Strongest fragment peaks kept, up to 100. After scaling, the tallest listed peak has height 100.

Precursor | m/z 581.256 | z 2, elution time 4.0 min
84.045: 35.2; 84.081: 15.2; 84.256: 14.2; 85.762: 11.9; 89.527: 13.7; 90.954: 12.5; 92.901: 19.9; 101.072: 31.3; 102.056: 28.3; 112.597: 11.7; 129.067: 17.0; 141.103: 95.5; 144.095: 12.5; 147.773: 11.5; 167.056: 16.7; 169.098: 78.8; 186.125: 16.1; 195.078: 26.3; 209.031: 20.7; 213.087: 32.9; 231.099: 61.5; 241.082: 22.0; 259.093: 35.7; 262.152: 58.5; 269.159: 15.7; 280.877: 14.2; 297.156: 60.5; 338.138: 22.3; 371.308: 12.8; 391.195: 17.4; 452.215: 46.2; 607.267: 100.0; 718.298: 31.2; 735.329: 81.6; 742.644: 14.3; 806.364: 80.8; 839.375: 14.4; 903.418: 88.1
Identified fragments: 84.05 (immonium E-H2O) | 101.07 (immonium Q) | 102.06 (a(1)) | 141.10 (internal PA-CO) | 169.10 (internal PA) | 231.10 (a(2)) | 241.08 (b(2)-H2O) | 259.09 (b(2)) | 262.15 (y(2)) | 297.16 (internal PAQ) | 338.14 (b(3)-H2O) | 391.20 (y(3)) | 452.22 (y(8) 2+) | 607.27 (y(5)) | 718.30 (y(6)-NH3) | 735.33 (y(6)) | 806.36 (y(7)) | 903.42 (y(8))
ID: EEPAQSEESR
Probability correct: 99%
Chemical formula: C45H72N14O22
Explained intensity: 75%
Backbone bonds with an ion: 6 of 9
Protein match: Iron(III) dicitrate transport protein FecA (fecA, A0A0K2G9R9)
Location: 62-71
Species: Nitrospira moscoviensis
Precursor neutral mass: 1160.497 Da
Termini: one end was not made by the enzyme

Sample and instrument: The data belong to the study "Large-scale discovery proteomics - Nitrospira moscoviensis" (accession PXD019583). The sample analysed here came from Nitrospira moscoviensis. Sample conditions: strain: M-1; genome: NZ_CP011801.1; material: cells; medium: NOB mineral salts medium with nitrite; setting: membrane bioreactor, steady state; extract: membrane protein fraction (DDM solubilised). The digest was prepared with trypsin. Measured on Q Exactive.